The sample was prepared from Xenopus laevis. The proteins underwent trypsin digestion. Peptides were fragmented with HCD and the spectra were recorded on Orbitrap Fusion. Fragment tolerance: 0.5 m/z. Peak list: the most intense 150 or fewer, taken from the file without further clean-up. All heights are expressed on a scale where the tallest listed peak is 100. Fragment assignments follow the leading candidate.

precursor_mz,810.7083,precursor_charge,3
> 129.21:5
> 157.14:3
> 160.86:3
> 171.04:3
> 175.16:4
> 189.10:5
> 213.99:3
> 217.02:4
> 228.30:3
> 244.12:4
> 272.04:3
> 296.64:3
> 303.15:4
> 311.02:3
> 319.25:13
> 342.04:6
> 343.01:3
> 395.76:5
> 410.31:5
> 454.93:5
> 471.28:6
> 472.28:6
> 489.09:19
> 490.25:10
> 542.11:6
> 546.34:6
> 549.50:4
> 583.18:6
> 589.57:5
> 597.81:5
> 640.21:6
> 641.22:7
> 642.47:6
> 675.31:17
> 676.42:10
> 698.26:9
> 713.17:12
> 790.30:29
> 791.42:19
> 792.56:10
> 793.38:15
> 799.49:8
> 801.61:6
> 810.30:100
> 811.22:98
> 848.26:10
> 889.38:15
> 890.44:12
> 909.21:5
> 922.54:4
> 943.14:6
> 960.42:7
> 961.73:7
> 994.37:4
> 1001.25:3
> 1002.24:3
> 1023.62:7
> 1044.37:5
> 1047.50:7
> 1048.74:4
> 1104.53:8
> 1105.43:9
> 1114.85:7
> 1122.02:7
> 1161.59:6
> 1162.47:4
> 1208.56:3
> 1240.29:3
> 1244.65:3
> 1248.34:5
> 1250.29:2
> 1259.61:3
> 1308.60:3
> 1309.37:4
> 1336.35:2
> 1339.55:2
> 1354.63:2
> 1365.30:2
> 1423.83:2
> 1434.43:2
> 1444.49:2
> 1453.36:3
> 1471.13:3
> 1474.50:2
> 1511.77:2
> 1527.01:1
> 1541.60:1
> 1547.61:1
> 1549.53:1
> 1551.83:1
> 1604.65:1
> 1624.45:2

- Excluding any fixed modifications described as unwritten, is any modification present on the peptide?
  No, nothing to report.

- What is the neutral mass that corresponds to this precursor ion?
  Computed: 2429.103 Da. Method: (m/z − 1.00728) × 3.

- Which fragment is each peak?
  790.30 y8, 489.09 y5, 791.42 y8 iso1, 675.31 y7, 889.38 y9, 319.25 y3, 1104.53 y12, 960.42 y10, 1122.02 y25^2, 1047.50 y11, 1161.59 y13, 471.28 y5-H2O, 909.21 b10, 189.10 b2, 395.76 y8^2, 1162.47 y13 iso1, 175.16 y1, 171.04 b2-H2O, 213.99 y2-H2O, 157.14 y1-H2O, 1541.60 b18

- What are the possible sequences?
  1. TSPADHGGSVGSESGGSAVDSVAVSGR - 99%